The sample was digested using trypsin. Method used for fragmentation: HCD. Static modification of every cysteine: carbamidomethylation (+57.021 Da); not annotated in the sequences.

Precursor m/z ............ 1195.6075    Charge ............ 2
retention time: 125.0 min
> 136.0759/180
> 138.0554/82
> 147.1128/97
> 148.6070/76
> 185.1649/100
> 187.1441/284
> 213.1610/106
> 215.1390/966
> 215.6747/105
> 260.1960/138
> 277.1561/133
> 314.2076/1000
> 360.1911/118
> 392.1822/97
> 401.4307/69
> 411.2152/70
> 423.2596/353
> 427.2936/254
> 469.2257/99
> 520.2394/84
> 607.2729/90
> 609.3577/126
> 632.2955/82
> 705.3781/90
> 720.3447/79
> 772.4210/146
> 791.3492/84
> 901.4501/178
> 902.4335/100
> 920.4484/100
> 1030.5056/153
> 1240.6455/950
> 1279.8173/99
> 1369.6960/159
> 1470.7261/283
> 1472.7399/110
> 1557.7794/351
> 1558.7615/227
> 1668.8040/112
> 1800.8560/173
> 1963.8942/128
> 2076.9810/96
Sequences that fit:
1. TLVLYDQSTEPLEEYSVYLK (firm)
Modifications: none
Calculated monoisotopic mass: 2389.1941 Da
Bond coverage: 16 of 19
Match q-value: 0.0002
Neutral mass: 2389.200 Da
Order not fixed by the main ion series: T1-L2, P11-L12, S16-V17
Annotated peaks: 136.0759 = imm Y, 147.1128 = y1+, 185.1649 = int LV-CO, 187.1441 = a2+, 213.1610 = int LV, 215.1390 = b2+, 260.1960 = y2+, 277.1561 = int LY, 314.2076 = b3+, 392.1822 = int LYD, 423.2596 = y3+, 427.2936 = b4+, 469.2257 = int EPLE, 520.2394 = int LYDQ, 609.3577 = y5+, 632.2955 = int PLEEY, 705.3781 = b6+, 772.4210 = y6+, 901.4501 = y7+, 1030.5056 = y8+, 1240.6455 = y10+, 1369.6960 = y11+, 1470.7261 = y12+, 1557.7794 = y13+, 1668.8040 = y14-NH3+, 1800.8560 = y15+, 1963.8942 = y16+, 2076.9810 = y17+